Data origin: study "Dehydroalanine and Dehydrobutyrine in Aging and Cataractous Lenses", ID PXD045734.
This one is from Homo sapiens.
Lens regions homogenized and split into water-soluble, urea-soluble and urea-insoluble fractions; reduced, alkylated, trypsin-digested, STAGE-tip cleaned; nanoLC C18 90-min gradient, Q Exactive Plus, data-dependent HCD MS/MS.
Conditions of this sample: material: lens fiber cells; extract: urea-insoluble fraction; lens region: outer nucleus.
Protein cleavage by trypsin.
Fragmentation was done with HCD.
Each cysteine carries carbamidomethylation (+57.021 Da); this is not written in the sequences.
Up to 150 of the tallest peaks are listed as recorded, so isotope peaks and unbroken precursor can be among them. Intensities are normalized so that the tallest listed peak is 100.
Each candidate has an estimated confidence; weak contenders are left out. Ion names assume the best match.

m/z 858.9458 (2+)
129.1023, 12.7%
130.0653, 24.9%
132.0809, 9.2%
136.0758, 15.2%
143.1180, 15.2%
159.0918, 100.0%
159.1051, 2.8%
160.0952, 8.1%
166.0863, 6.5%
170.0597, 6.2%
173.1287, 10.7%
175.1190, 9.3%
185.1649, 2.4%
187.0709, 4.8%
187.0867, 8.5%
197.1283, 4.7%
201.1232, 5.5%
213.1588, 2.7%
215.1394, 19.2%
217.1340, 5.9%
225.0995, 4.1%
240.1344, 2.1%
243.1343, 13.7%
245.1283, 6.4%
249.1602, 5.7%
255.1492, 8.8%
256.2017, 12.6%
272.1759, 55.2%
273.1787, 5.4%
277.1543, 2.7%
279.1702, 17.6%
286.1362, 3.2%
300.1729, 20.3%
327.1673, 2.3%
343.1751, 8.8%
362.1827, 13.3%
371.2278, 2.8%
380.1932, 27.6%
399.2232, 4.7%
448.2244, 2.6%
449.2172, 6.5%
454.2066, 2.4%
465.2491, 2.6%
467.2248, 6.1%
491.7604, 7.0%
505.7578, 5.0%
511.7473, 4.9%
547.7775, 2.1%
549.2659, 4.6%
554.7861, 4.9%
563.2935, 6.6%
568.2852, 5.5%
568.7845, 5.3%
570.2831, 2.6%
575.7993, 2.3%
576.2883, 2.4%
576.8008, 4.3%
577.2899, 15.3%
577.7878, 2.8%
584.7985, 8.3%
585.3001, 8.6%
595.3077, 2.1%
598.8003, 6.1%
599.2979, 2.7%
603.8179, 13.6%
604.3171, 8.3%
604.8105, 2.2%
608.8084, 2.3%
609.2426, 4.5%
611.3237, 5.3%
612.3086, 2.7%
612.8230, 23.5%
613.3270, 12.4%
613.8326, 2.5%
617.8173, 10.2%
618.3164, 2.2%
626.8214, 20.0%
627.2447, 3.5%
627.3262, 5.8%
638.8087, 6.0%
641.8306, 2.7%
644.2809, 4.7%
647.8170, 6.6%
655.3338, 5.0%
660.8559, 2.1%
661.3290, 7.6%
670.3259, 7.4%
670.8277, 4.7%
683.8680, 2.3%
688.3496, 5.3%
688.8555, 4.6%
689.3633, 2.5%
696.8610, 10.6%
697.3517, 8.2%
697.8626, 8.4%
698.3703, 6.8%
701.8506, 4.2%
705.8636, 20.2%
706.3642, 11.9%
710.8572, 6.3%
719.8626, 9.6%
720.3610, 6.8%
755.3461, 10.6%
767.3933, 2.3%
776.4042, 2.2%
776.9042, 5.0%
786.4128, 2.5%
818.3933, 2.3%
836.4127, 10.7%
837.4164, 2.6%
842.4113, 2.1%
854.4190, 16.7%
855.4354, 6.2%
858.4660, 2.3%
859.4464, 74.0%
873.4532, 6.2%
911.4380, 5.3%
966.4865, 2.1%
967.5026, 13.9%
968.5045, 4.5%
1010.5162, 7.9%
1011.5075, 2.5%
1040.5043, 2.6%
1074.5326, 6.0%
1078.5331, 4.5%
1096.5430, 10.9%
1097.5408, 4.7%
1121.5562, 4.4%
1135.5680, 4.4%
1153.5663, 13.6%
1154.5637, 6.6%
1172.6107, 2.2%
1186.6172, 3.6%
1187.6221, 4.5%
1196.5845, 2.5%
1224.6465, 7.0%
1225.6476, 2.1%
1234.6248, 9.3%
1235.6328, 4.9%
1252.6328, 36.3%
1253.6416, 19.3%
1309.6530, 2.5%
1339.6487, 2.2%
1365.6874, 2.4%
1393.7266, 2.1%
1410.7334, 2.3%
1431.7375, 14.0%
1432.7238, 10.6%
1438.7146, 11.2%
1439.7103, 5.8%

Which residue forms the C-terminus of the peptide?
Phenylalanine [F].

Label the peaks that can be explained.
y1 = 166.0863, y2 = 279.1702, y3 = 465.2491, b2 = 243.1343, b3 = 380.1932, b4 = 467.2248, b6 = 755.3461, b7 = 854.4190, b8 = 967.5026, b9 = 1096.5430, b10 = 1153.5663, b10 2+ = 577.2899, b11 = 1252.6328, b11 2+ = 626.8214, b12 = 1438.7146, b12 2+ = 719.8626, b13 2+ = 776.4042, b3-H2O = 362.1827, b4-H2O = 449.2172, b5-H2O = 609.2426, b7-H2O = 836.4127, b9-H2O = 1078.5331, b10-H2O 2+ = 568.2852, b11-H2O = 1234.6248, b11-H2O 2+ = 617.8173, b12-H2O 2+ = 710.8572, b13-H2O 2+ = 767.3933, a2 = 215.1394, a11 = 1224.6465, int. VL-CO = 185.1649, int. EG = 187.0709, int. VL = 213.1588, int. HS = 225.0995, int. WI-CO = 272.1759, int. WI = 300.1729, int. GVW = 343.1751, int. VLEG = 399.2232, immonium W = 159.0918, immonium W 13C = 160.0952, int. WI-CO 13C = 273.1787, b10-H2O 2+ 13C = 568.7845, b10 2+ 13C = 577.7878, b11-H2O 2+ 13C = 618.3164, b11 2+ 13C = 627.3262, b12 2+ 13C = 720.3610, b7-H2O 13C = 837.4164, b8 13C = 968.5045, b9 13C = 1097.5408, b10 13C = 1154.5637, a11 13C = 1225.6476, b11-H2O 13C = 1235.6328, b11 13C = 1253.6416, b12 13C = 1439.7103

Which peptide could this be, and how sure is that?
EIHSCKVLEGVWIF (0.99)

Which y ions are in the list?
y1, y2 and y3.

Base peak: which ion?
The annotation at m/z 159.0918 is immonium W, which stands for the immonium ion of tryptophan.

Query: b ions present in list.
b2, b3, b4, b6, b7, b8, b9, b10, b11, b12 and b13.

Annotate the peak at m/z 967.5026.
The annotation at m/z 967.5026 is b8, which stands for the first 8 residues (EIHSCKVL), charge 1+.